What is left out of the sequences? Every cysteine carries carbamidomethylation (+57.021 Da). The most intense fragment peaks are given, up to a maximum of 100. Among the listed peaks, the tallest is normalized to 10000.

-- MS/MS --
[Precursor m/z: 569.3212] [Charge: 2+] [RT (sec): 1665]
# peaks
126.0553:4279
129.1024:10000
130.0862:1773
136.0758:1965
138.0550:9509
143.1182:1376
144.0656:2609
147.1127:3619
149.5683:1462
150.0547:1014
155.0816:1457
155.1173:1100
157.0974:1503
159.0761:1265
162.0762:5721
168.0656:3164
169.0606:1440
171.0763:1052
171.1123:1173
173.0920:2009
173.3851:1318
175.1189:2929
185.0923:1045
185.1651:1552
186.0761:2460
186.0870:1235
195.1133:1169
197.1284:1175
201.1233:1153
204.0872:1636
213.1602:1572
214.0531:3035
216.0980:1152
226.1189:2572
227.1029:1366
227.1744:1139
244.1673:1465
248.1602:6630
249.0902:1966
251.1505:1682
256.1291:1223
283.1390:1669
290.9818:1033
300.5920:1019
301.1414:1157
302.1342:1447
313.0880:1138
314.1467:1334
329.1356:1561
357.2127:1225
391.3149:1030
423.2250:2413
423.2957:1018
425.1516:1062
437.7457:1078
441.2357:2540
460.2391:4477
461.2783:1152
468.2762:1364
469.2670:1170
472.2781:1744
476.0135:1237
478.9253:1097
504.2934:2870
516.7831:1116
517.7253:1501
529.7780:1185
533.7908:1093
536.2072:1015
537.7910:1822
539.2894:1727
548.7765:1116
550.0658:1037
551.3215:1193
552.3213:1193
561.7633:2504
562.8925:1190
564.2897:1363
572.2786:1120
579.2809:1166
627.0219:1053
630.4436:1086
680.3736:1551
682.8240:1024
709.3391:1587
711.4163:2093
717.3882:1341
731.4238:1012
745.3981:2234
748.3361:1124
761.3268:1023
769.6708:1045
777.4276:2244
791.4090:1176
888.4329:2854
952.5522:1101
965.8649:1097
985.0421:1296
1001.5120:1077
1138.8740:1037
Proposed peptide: ANQLHLNVTK (probable)
Theoretical neutral mass: 1136.6302 Da
Precursor mass error: -2.1 ppm
Intensity explained: 19%
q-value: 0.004
Neutral mass: 1136.628 Da
Order not shown by the fragments: A1-N2
Interpreted peaks:
129.1024 y1-H2O
248.1602 y2
147.1127 y1
711.4163 y6
130.0862 y1-NH3
169.0606 b2-NH3
468.2762 y8-NH3^2
564.2897 b5
314.1467 b3
186.0870 b2
791.4090 b7
461.2783 y4
952.5522 y8

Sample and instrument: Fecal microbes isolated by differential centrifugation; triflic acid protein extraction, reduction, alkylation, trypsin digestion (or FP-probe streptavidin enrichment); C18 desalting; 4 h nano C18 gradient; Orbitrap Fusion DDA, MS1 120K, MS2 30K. Recorded for this sample: organism: human gut microbiota; material: fecal microbes (stool). Digest: trypsin. Fragmentation: HCD; instrument: Orbitrap Fusion.